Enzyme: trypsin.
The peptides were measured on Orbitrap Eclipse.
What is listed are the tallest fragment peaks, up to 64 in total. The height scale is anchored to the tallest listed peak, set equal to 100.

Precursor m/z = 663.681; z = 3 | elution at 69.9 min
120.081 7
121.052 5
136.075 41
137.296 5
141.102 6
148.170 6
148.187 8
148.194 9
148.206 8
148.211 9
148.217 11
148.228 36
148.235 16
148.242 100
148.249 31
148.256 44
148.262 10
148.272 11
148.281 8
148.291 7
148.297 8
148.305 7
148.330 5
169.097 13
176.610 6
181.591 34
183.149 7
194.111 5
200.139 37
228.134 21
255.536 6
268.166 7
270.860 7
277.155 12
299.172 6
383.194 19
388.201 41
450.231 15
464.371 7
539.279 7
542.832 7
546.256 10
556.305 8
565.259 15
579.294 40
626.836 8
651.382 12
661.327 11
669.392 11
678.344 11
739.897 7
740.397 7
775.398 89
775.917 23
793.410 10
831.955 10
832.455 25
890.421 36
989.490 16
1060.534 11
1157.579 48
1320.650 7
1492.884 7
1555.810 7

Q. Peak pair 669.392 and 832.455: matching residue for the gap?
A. The residue matching the gap of 163.063 is tyrosine (Y), residue mass 163.063.

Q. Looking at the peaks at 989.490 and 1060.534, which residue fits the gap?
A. With a residue mass of 71.037, alanine (A) matches the gap of 71.044.

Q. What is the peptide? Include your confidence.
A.
#1 NIASLGIYPAVDPLDSTSR, 99%

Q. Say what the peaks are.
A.
- imm. Y, 136.075
- internal PA-CO, 141.102
- internal PA, 169.097
- a(2), 200.139
- b(2), 228.134
- internal PAV, 268.166
- internal IY, 277.155
- b(3), 299.172
- internal PAVD, 383.194
- y(7)++, 388.201
- y(4), 450.231
- b(6)-NH3, 539.279
- b(6), 556.305
- y(5), 565.259
- y(11)++, 579.294
- b(7)-H2O, 651.382
- b(7), 669.392
- y(6), 678.344
- y(7), 775.398
- y(15)-H2O++, 793.410
- b(8), 832.455
- y(8), 890.421
- y(9), 989.490
- y(10), 1060.534
- y(11), 1157.579
- y(12), 1320.650

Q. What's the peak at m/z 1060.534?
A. Peak m/z 1060.534 -> y(10): the last 10 residues (AVDPLDSTSR), charge 1+.

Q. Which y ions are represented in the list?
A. y4, y5, y6, y7, y8, y9, y10, y11 and y12.